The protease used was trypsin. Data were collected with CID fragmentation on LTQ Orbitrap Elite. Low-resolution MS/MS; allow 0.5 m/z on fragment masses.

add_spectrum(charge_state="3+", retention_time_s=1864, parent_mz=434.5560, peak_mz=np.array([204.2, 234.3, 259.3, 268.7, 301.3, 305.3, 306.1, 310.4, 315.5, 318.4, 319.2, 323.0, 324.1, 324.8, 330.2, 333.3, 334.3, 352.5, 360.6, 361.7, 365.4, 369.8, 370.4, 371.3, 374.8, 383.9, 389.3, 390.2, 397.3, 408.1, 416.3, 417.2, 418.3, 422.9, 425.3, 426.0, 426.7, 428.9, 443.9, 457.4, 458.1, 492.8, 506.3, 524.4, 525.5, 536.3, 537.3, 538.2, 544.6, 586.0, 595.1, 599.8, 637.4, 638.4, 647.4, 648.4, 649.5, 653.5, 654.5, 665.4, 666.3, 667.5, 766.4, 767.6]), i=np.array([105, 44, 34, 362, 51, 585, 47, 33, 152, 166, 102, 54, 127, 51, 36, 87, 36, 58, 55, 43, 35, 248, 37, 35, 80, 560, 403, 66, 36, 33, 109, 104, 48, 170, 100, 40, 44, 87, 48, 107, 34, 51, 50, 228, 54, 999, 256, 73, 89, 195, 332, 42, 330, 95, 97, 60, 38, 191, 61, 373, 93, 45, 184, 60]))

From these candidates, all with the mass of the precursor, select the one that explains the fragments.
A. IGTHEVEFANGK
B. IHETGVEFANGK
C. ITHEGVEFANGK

Answer: C

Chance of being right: 99%
Labelled peaks:
m/z 536.3: y5
m/z 383.9: b7++
m/z 389.3: y4
m/z 665.4: y6
m/z 268.7: y5++
m/z 595.1: y11++
m/z 637.4: b6
m/z 537.3: y5 isotope
m/z 586.0: y11-H2O++
m/z 766.4: b7
m/z 457.4: b8++
m/z 204.2: y2
m/z 647.4: y6-H2O
m/z 638.4: b6 isotope
m/z 666.3: y6 isotope
m/z 544.6: y10++
m/z 333.3: y6++
m/z 428.9: p-H2O+++
m/z 390.2: y4 isotope
m/z 767.6: b7 isotope
m/z 492.8: b9++
m/z 301.3: y3-NH3